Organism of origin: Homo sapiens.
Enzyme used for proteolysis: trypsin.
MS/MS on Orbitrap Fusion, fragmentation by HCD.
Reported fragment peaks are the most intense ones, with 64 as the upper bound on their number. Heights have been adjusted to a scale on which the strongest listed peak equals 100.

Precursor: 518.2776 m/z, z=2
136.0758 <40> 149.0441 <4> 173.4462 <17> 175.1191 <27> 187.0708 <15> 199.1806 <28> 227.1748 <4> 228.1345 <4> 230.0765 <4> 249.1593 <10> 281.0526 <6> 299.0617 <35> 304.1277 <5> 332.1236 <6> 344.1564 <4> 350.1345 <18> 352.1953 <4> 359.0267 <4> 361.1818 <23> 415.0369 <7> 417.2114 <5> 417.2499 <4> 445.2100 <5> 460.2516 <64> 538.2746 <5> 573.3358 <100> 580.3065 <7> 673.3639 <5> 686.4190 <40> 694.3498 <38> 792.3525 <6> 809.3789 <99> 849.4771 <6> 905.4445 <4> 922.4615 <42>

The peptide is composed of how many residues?
It contains 9 residues.

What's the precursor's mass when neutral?
M = (m/z − 1.00728) × 2 = 1034.541 Da.

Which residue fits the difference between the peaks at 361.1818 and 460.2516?
Here the gap is 99.0698, a match for valine (V) with its residue mass of 99.0684.

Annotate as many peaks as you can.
[(136.0758, "Y immonium"), (175.1191, "y_1"), (187.0708, "b_2"), (199.1806, "internal II-28"), (227.1748, "internal II"), (332.1236, "b_3-18"), (344.1564, "y_3-17"), (350.1345, "b_3"), (361.1818, "y_3"), (445.2100, "b_4-18"), (460.2516, "y_4"), (573.3358, "y_5"), (686.4190, "y_6"), (849.4771, "y_7")]

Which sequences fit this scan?
EGYIIVADR (confidence 99%)

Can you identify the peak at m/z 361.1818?
Peak at m/z 361.1818, assigned y_3: the last 3 residues (ADR), charge 1+.

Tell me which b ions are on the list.
b2 and b3.